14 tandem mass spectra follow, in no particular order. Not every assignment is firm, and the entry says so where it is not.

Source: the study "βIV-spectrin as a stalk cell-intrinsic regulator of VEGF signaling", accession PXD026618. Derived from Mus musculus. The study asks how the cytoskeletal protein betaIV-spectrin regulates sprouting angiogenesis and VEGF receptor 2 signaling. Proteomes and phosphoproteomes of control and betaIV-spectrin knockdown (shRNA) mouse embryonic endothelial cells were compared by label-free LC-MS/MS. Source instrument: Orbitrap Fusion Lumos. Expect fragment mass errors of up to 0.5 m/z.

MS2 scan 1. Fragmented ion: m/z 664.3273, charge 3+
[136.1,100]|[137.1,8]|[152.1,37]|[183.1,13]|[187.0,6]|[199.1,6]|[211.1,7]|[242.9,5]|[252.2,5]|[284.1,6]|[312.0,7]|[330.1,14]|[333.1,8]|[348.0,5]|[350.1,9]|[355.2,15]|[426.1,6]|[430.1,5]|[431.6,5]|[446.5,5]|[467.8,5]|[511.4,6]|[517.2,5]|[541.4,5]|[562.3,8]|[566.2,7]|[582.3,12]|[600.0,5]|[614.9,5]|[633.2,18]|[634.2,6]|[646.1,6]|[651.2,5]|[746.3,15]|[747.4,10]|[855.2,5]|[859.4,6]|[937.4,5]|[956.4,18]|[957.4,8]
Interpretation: no confident match

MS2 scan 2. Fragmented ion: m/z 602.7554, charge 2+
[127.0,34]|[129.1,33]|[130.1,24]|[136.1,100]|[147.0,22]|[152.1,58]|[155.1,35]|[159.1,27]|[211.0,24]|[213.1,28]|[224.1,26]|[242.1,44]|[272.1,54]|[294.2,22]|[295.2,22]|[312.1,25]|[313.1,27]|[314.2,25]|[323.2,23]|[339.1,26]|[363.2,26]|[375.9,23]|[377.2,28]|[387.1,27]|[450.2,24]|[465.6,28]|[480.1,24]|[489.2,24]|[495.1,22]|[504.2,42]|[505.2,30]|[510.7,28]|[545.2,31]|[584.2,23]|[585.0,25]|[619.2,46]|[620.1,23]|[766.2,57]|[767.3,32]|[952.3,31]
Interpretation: GPSVFDYS(+79.97)PR (0.99)
Formula: C51H74N13O19P
Calculated monoisotopic mass: 1203.4962 Da
Residues the ladder does not order: G1-P2, V4-S8, P9-R10
Fragment ions: 127.0 = a2, 136.1 = imm(Y), 155.1 = b2, 224.1 = b3-H2O, 242.1 = b3, 272.1 = y2, 313.1 = a4, 323.2 = b4-H2O, 504.2 = y4-H3PO4, 584.2 = y4-H2O, 619.2 = y5-H3PO4, 620.1 = y5-H3PO4 isotope, 766.2 = b7 or y6-H3PO4, 952.3 = y8-H3PO4

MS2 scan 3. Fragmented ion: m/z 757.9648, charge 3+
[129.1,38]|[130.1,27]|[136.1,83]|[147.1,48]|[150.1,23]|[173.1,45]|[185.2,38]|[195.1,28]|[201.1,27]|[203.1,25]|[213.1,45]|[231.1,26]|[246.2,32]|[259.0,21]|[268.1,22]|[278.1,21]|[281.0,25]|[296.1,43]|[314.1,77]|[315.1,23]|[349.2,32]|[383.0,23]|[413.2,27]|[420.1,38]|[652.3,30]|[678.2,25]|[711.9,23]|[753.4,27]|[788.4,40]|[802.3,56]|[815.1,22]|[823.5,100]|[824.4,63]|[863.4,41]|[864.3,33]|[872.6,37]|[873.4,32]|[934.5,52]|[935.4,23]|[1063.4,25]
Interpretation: none found

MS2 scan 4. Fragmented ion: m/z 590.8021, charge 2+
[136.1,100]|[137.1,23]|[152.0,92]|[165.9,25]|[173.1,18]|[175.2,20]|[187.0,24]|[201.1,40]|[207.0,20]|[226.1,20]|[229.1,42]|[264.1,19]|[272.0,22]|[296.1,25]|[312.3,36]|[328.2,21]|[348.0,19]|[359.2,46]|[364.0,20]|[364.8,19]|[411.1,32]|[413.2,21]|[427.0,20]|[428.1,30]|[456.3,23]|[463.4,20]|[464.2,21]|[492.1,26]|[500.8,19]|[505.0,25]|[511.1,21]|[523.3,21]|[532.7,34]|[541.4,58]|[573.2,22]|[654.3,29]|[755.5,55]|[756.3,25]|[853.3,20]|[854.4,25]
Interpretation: LDVTILS(+79.97)PSR (0.98)
Formula: C48H86N13O19P
Calculated monoisotopic mass: 1179.5901 Da
Residues the ladder does not order: L1-D2, T4-S7, P8-S9
Fragment ions: 175.2 = y1, 201.1 = a2, 229.1 = b2, 328.2 = b3, 359.2 = y3, 411.1 = b4-H2O, 428.1 = y4-H3PO4 or y8-H3PO4^2, 654.3 = y6-H3PO4, 755.5 = y7-H3PO4, 756.3 = y7-H3PO4 isotope, 853.3 = y7, 854.4 = y8-H3PO4

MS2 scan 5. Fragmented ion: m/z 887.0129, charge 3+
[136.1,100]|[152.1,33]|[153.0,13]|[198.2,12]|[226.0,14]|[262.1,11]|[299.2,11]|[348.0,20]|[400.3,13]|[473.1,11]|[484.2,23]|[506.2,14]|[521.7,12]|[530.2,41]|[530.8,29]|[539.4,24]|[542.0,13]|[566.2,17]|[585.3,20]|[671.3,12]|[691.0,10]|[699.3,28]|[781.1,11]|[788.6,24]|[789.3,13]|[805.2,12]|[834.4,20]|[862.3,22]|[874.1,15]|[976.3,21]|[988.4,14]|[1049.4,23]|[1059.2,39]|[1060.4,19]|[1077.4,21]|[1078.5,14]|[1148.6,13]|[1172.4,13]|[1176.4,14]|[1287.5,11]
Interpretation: RNNVTNYNTVVEANS(+79.97)DS(+79.97)DDEDK (0.95)
Formula: C99H157N31O51P2
Calculated monoisotopic mass: 2658.0120 Da
Residues the ladder does not order: R1-V4, V11-D18, D19-E20, D21-K22
Fragment ions: 136.1 = imm(Y), 262.1 = y2, 484.2 = b4, 506.2 = y4, 530.2 = b9-H2O^2, 539.4 = b9^2, 585.3 = b5, 671.3 = a6, 699.3 = b6, 805.2 = y7-H3PO4, 834.4 = a7, 862.3 = b7, 976.3 = b8, 1077.4 = b9 or b18^2, 1148.6 = a10, 1176.4 = b10

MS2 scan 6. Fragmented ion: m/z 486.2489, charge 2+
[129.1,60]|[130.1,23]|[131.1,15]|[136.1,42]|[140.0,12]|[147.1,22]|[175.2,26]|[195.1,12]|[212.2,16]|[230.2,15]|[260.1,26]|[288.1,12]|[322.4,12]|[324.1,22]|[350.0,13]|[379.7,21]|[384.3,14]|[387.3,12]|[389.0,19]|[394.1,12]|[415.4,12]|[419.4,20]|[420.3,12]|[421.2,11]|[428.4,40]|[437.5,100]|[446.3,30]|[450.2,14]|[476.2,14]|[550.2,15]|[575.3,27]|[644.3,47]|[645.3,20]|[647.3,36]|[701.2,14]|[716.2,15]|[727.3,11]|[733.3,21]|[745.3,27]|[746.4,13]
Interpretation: KTS(+79.97)VTSLR (0.95)
Formula: C37H71N12O16P
Calculated monoisotopic mass: 970.4849 Da
Residues the ladder does not order: K1-T2, T5-S6
Fragment ions: 175.2 = y1, 212.2 = b2-H2O, 230.2 = b2, 288.1 = y2, 437.5 = prec-H3PO4^2, 476.2 = y4, 575.3 = y5, 644.3 = y6-H3PO4, 645.3 = y6-H3PO4 isotope, 745.3 = y7-H3PO4, 746.4 = y7-H3PO4 isotope

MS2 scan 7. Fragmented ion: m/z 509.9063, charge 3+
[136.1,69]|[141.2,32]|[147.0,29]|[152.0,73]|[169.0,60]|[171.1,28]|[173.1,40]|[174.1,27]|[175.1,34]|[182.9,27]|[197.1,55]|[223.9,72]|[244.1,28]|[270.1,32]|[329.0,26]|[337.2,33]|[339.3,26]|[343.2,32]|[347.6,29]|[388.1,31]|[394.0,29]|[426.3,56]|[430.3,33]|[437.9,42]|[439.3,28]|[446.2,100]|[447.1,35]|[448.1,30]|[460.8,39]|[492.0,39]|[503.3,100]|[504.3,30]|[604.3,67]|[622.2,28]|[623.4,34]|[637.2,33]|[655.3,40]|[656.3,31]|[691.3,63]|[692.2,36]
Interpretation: no reliable match

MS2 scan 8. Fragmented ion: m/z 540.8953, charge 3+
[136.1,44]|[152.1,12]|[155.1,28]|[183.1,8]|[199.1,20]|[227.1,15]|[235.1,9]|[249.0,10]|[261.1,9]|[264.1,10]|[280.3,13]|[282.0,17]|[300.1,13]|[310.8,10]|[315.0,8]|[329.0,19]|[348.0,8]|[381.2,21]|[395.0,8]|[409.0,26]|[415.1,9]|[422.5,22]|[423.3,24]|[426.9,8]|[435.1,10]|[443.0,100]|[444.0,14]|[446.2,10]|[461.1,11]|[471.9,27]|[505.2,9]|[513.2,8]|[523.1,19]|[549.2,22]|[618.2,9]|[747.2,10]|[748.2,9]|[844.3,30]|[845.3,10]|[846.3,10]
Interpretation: S(+79.97)LPTTVPES(+79.97)PNYR (0.90); SLPT(+79.97)TVPES(+79.97)PNYR (0.05)
The doubt is over which residue is modified.
Formula: C64H103N17O28P2
Calculated monoisotopic mass: 1619.6634 Da
Residues the ladder does not order: S1-V6, E8-S9, P10-R13
Fragment ions, taking the likeliest candidate: 136.1 = imm(Y), 183.1 = b2-H3PO4, 280.3 = b3-H3PO4, 381.2 = b4-H3PO4, 423.3 = y6^2, 461.1 = b4-H2O, 471.9 = y7^2, 549.2 = y4, 618.2 = y5-H3PO4, 844.3 = y7-H3PO4

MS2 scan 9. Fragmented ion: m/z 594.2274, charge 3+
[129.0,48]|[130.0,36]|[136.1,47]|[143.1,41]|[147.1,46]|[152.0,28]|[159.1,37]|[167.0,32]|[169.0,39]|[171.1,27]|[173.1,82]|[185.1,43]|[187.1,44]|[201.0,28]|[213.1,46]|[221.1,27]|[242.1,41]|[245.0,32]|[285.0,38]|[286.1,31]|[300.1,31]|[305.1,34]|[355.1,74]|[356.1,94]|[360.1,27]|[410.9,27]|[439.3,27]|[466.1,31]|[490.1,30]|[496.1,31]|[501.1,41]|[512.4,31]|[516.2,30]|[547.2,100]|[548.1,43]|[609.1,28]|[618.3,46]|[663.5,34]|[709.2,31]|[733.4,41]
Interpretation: AAVLS(+79.97)DS(+79.97)EDDAGNASAK (0.99)
Formula: C64H107N19O36P2
Calculated monoisotopic mass: 1779.6601 Da
Residues the ladder does not order: S5-D10, N13-A14, S15-A16
Fragment ions: 129.0 = y1-H2O, 143.1 = b2, 147.1 = y1, 201.0 = y2-NH3, 242.1 = b3, 305.1 = y3, 355.1 = b4, 490.1 = y5, 547.2 = y6, 548.1 = y6 isotope, 618.3 = y7, 733.4 = y8 or b15-H3PO4^2

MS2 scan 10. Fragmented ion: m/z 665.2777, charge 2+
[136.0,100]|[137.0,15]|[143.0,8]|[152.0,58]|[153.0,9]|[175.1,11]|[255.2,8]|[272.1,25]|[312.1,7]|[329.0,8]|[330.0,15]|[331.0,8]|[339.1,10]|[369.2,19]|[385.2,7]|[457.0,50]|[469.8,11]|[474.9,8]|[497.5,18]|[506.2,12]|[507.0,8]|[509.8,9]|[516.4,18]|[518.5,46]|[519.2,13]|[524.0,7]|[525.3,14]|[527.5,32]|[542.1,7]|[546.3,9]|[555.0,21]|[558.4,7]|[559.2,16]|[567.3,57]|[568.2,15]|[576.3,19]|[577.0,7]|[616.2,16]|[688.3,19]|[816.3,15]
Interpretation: none found

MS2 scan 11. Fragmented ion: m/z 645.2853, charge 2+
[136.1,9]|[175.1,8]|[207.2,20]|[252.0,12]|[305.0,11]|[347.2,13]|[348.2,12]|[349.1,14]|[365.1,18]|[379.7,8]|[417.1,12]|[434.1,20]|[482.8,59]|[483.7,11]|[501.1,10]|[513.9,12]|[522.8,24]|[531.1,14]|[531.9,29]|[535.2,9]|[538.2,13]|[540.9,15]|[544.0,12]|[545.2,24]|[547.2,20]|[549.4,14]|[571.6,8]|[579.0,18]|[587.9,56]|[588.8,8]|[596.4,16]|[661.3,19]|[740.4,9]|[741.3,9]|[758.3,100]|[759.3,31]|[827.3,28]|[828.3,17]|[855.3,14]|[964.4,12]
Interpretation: LNHS(+79.97)PPQSSSR (0.99)
Formula: C49H81N18O21P
Calculated monoisotopic mass: 1288.5561 Da
Residues the ladder does not order: L1-N2, P6-S8
Fragment ions: 175.1 = y1, 347.2 = b3-H2O, 349.1 = y3, 365.1 = b3, 379.7 = y7^2, 434.1 = b4-H3PO4, 482.8 = y9-H3PO4^2, 531.9 = y9^2, 547.2 = y5-NH3, 596.4 = prec-H3PO4^2, 661.3 = y6, 740.4 = y7-H2O, 758.3 = y7, 759.3 = y7 isotope, 827.3 = y8-H3PO4, 828.3 = y8-H3PO4 isotope, 964.4 = y9-H3PO4

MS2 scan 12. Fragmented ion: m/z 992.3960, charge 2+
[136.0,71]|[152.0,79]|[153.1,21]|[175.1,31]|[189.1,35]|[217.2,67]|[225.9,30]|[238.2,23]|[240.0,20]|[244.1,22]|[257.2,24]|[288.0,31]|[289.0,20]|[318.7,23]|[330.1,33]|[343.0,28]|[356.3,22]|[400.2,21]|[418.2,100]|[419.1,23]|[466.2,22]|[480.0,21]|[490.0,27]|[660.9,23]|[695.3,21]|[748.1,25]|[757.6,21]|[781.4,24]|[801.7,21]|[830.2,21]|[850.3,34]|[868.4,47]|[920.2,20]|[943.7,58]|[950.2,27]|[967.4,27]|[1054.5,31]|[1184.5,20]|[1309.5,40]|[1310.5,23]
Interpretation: SEASDSGS(+79.97)ESVSFTDGSVR (0.65); SEASDS(+79.97)GSESVSFTDGSVR (0.15); SEASDSGSES(+79.97)VSFTDGSVR (0.10); SEAS(+79.97)DSGSESVSFTDGSVR (0.05)
The doubt is over which residue is modified.
Fragment ions, taking the likeliest candidate: 175.1 = y1, 189.1 = a2, 217.2 = b2, 257.2 = y2-NH3, 288.0 = b3, 400.2 = y4-H2O, 418.2 = y4, 419.1 = y4 isotope, 695.3 = y13-H2O^2, 748.1 = y14^2, 781.4 = y7, 868.4 = y8, 943.7 = prec-H3PO4^2, 967.4 = y9, 1054.5 = y10, 1309.5 = y13-H3PO4, 1310.5 = y13-H3PO4 isotope

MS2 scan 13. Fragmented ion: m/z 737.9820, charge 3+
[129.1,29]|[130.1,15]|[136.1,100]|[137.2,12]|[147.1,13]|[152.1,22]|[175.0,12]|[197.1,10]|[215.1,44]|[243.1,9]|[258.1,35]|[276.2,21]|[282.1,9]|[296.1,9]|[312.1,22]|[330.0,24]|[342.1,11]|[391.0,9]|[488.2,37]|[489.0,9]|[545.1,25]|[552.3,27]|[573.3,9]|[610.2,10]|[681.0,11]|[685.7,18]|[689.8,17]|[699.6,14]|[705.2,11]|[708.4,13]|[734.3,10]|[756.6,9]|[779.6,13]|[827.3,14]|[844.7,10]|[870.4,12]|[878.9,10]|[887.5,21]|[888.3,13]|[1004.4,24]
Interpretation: no reliable match

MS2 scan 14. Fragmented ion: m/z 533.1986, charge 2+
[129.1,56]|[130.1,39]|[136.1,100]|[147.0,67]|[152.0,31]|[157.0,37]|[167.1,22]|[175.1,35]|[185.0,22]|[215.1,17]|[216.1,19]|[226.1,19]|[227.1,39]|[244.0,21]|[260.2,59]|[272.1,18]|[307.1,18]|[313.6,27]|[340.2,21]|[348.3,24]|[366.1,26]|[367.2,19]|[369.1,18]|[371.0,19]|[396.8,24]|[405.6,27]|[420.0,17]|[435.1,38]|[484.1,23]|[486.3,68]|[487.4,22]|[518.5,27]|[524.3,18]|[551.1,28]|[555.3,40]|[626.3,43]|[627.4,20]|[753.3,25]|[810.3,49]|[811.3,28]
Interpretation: S(+79.97)SSAS(+79.97)PELK (0.45); SSS(+79.97)AS(+79.97)PELK (0.25); SS(+79.97)SAS(+79.97)PELK (0.25)
The doubt is over which residue is modified.
Fragment ions, taking the likeliest candidate: 129.1 = y1-H2O, 147.0 = y1, 157.0 = b2-H3PO4, 227.1 = a2, 244.0 = b3-H3PO4, 260.2 = y2, 484.1 = prec-H3PO4^2, 486.3 = y4, 487.4 = y4 isotope, 524.3 = prec-H2O^2, 555.3 = y5-H3PO4, 626.3 = y6-H3PO4, 627.4 = y6-H3PO4 isotope